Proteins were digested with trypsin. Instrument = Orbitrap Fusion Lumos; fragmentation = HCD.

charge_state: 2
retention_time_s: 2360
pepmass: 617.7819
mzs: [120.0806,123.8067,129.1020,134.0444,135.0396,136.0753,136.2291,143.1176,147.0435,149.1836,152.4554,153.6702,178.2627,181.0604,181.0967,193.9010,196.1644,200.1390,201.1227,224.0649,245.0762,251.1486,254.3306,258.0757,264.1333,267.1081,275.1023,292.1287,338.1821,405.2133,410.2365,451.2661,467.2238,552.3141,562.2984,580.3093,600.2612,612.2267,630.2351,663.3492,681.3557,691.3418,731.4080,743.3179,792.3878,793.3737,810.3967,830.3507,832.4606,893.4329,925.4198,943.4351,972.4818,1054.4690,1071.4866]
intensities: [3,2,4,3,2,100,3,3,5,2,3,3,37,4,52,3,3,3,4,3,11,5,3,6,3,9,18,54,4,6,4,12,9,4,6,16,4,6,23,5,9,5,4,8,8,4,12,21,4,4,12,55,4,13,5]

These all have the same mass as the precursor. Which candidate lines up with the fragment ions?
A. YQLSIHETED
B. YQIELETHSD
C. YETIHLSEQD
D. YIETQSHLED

A.

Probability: 99%
Fragment assignments: 134.0444 is y(1)+, 136.0753 is imm Y, 201.1227 is int(LS), 245.0762 is y(2)-H2O+, 251.1486 is int(IH), 264.1333 is a(2)+, 267.1081 is int(HE), 275.1023 is b(2)-NH3+, 292.1287 is b(2)+, 338.1821 is int(SIH), 405.2133 is b(3)+, 451.2661 is int(LSIH), 467.2238 is int(SIHE), 612.2267 is y(5)-H2O+, 630.2351 is y(5)+, 743.3179 is y(6)+, 830.3507 is y(7)+, 925.4198 is y(8)-H2O+, 943.4351 is y(8)+, 972.4818 is b(8)+, 1054.4690 is y(9)-NH3+, 1071.4866 is y(9)+